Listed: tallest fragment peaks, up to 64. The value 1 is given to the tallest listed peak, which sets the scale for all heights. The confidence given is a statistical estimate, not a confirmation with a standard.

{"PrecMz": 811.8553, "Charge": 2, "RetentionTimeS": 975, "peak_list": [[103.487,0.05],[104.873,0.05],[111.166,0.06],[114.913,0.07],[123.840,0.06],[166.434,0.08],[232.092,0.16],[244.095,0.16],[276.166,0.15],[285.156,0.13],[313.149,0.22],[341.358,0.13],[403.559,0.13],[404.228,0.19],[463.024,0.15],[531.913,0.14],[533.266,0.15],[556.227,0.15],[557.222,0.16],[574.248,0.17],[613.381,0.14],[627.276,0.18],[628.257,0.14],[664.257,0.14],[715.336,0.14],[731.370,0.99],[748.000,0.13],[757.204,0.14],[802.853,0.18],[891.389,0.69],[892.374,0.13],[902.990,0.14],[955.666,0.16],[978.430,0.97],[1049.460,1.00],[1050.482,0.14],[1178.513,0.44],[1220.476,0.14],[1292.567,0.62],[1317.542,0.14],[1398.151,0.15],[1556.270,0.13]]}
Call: SGSVNEASC[Carbamidomethyl]PTEQTR, firm
Mods: carbamidomethylation on C9
Formula: C62H103N21O28S
Error: -2.6 ppm
Bonds covered: 10 of 14
Precursor neutral mass: 1621.696 Da
Order not fixed by the main ion series: S1-S3, P10-T11, T14-R15
Fragment assignments:
y2 276.17
y3 404.23
y4 533.27
y6 731.37
y7 891.39
y8 978.43
y9 1049.46
y10 1178.51
y11 1292.57
b3 232.09
b6 574.25
b4-H2O 313.15
b6-H2O 556.23
b6-NH3 557.22
b7-H2O 627.28
b7-NH3 628.26
precursor-H2O++ 802.85

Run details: Sample conditions: run type: standard. The fragmentation method was HCD. The peptides are synthetic standards.